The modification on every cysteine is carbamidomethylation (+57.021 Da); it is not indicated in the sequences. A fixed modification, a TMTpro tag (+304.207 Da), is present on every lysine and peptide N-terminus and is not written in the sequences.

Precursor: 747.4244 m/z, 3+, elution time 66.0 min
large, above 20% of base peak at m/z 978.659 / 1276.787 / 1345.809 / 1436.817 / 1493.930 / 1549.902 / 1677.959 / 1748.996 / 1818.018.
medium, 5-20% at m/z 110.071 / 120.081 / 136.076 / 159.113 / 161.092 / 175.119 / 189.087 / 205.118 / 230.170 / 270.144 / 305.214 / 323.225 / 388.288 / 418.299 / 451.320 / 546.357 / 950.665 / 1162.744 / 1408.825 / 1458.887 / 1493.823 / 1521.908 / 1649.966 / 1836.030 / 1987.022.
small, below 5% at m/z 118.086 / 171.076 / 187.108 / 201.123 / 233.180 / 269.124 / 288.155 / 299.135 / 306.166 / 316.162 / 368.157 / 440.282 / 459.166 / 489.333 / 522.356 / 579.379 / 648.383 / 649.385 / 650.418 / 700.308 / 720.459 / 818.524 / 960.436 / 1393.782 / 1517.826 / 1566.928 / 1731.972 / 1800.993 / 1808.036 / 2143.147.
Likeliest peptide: LQKPSNCLQASVTSV
Posterior probability: 0.99
Modifications: only the fixed ones | Chemical formula: C84[13C]14H168N22[15N]4O30S | Theoretical neutral mass: 2239.2491 Da | Precursor error: +1.0 ppm | Share of listed intensity explained: 62% | Bond coverage: 13 of 14 | Protein's organism: Rattus norvegicus | Precursor neutral mass: 2239.251 Da | Residues the ladder does not order: P4-S5
Peak identities:
  978.659 b3
  1436.817 b7
  1549.902 b8
  1677.959 b9
  1818.018 b11-H2O
  1748.996 b10
  1276.787 b6
  1836.030 b11
  1408.825 a7
  1521.908 a8
  205.118 y2
  189.087 internal TS
  418.299 b1
  305.214 whole tag
  1162.744 b5
  1649.966 a9
  161.092 internal TS-CO
  546.357 b2
  950.665 a3
  306.166 y3
  1808.036 a11
  187.108 y2-H2O
  118.086 y1
  700.308 internal PSNCLQ
  171.076 internal TS-H2O
  201.123 internal VT
  288.155 y3-H2O
  1731.972 b10-NH3
  459.166 internal PSNC
  299.135 internal PSN

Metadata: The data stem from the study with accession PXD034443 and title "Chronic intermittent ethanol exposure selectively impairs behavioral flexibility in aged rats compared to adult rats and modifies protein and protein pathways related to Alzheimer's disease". Derived from Rattus norvegicus. Conditions of this sample: material: hippocampus; time: young adult (8 weeks old at start); tmt mix: ethanol gavage and water gavage rats; fraction: 15. Cleavage enzyme: trypsin. Acquired on Q Exactive HF.